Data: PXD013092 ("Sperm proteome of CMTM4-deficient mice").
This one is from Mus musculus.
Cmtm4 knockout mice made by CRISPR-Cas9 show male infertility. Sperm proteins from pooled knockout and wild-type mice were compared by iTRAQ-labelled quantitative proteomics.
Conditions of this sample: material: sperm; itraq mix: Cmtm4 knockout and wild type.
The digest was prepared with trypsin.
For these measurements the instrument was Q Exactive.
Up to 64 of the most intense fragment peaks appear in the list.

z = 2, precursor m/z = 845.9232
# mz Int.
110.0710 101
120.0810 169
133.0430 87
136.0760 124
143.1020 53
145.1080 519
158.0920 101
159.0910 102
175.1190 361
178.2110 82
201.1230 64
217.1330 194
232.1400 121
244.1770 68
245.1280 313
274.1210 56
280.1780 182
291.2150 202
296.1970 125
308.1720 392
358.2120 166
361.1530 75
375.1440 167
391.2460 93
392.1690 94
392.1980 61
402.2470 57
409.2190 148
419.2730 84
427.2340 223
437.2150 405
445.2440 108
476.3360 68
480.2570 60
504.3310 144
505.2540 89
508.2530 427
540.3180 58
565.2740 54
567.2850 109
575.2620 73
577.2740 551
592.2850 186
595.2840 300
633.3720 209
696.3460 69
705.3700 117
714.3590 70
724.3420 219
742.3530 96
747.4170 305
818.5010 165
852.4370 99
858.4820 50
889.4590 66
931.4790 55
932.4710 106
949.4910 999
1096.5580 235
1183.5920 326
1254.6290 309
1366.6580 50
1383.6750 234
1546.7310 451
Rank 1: [iTRAQ4plex]-YEASFPFLSLC[Carbamidomethyl]GR, 0.99
Modified residues: an iTRAQ 4-plex tag on the N-terminus and carbamidomethylation on C11 | Chemical formula: C75[13C]3H115N18[15N]O21S | Theoretical neutral mass: 1689.8307 Da | Share of listed intensity explained: 75% | Bonds covered: 12 of 12 | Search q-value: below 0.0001 | Protein: UPF0598 protein C8orf82 homolog (Q8VE95) | Taxon: Mus musculus
Assigned peaks: immonium F = 120.0810, immonium C(cam) = 133.0430, immonium Y = 136.0760, tag ion = 145.1080, y1-NH3 = 158.0920, y1 = 175.1190, int LS = 201.1230, int FP-CO = 217.1330, y2 = 232.1400, int FP = 245.1280, int LC[Carbamidomethyl] = 274.1210, a1 = 280.1780, b1 = 308.1720, int PFL = 358.2120, int SLC[Carbamidomethyl] = 361.1530, y3-NH3 = 375.1440, y3 = 392.1690, int FPF = 392.1980, a2 = 409.2190, b2 = 437.2150, int PFLS = 445.2440, a3 = 480.2570, y4 = 505.2540, b3 = 508.2530, a4 = 567.2850, y5-NH3 = 575.2620, b4-H2O = 577.2740, y5 = 592.2850, b4 = 595.2840, y6 = 705.3700, a5 = 714.3590, b5-H2O = 724.3420, b5 = 742.3530, y7 = 852.4370, y8-H2O = 931.4790, y8-NH3 = 932.4710, y8 = 949.4910, y9 = 1096.5580, y10 = 1183.5920, y11 = 1254.6290, y12 = 1383.6750